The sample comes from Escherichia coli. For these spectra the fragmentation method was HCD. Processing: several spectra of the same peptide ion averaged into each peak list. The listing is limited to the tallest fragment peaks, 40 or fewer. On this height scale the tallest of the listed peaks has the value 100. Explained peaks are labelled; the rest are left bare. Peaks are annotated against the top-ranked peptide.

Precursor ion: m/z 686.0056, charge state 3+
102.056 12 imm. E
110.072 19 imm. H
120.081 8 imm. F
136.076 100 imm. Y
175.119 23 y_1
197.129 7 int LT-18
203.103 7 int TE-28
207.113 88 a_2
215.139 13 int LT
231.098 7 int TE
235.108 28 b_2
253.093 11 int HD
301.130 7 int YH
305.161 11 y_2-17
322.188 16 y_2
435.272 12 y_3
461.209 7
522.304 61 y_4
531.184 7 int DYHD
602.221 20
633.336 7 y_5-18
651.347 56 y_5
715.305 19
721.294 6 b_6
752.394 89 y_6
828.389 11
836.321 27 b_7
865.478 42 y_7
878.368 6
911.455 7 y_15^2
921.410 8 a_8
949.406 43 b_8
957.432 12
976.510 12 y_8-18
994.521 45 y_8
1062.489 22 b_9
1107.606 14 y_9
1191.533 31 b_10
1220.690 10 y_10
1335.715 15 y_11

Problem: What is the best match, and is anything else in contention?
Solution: AYADYHDLIELTESLFR
Assignment confidence: 0.99